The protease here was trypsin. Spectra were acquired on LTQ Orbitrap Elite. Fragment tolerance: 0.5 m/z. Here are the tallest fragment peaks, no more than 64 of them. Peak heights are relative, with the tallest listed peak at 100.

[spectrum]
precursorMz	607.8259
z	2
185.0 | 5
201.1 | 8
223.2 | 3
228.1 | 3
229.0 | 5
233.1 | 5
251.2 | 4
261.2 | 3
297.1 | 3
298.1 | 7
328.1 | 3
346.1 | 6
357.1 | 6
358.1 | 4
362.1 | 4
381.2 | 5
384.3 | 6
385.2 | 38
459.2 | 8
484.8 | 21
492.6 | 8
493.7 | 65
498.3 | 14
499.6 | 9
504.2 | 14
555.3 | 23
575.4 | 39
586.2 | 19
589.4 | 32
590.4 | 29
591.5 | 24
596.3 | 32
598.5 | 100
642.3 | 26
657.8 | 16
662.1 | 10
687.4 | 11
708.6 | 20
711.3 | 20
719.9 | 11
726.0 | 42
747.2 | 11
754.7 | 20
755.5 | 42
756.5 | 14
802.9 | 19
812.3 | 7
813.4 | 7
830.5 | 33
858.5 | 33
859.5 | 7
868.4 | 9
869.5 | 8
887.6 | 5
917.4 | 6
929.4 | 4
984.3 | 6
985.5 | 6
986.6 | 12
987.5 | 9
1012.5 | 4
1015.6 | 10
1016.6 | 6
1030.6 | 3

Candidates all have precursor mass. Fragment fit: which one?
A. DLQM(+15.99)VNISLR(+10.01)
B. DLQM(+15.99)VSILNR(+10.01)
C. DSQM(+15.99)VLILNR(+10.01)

Chosen: A (DLQM(+15.99)VNISLR(+10.01)).

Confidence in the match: confident, 99%
Identified fragments:
185.0	y1
201.1	a2
229.0	b2
357.1	b3
385.2	y3
484.8	y8-H2O++
493.7	y8++
498.3	y4
504.2	b4
586.2	b5-NH3
598.5	precursor-H2O++
711.3	y6
813.4	b7-NH3
830.5	b7
858.5	y7
859.5	y7 isotope
917.4	b8
986.6	y8
987.5	y8 isotope
1012.5	b9-H2O
1030.6	b9